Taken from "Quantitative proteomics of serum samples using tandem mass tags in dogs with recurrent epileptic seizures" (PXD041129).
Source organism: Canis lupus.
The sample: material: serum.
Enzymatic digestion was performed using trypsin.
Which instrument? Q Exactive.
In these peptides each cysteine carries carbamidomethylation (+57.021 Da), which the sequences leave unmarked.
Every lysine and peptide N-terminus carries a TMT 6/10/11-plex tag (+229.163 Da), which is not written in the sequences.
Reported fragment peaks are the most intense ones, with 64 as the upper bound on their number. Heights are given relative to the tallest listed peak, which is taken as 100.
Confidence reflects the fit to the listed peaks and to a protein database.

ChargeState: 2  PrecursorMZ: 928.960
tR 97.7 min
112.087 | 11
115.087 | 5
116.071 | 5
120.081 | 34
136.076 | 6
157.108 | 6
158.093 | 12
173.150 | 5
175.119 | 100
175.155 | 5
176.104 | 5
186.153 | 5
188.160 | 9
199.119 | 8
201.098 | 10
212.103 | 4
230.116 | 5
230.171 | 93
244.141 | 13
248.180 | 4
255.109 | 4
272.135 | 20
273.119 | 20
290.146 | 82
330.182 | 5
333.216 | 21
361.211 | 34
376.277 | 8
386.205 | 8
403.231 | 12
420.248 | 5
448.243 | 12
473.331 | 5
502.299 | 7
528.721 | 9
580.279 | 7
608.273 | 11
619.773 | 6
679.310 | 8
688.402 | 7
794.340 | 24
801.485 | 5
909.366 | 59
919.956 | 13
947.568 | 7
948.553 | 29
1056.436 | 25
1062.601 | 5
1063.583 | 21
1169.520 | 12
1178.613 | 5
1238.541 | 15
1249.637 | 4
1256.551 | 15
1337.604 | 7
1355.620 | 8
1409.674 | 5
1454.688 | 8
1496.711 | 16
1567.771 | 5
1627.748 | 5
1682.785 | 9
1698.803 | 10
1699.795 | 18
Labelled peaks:
Imm-R-NH3: 112.087
Imm-F: 120.081
y1-H2O: 157.108
y1-NH3: 158.093
y1: 175.119
cleaved tag: 230.171
y2-H2O: 272.135
y2-NH3: 273.119
y2: 290.146
a1: 333.216
b1: 361.211
y3-NH3: 386.205
y3: 403.231
a2: 420.248
b2: 448.243
y4: 502.299
a3: 580.279
b3: 608.273
b4: 679.310
y6: 688.402
b5: 794.340
y7: 801.485
b6: 909.366
parent-H2O++: 919.956
y8: 948.553
b7: 1056.436
y9: 1063.583
b8: 1169.520
y10: 1178.613
b9-H2O: 1238.541
y11: 1249.637
b9: 1256.551
b10-H2O: 1337.604
b10: 1355.620
y12: 1409.674
b11: 1454.688
y13: 1496.711
b12: 1567.771
Proposed peptides:
1. MSCADDFLSVVLN(+0.98)R [0.99]
Modified residues: deamidation on N13; Chemical formula: C76[13C]4H130N19[15N]O26S2; Explained intensity: 81%; Bond coverage: 13 of 13; From protein: Albumin (ALB, A0A8C0P0P8); Organism: Canis lupus; Observed mass: 1855.905 Da; Residues whose order the peaks leave open: none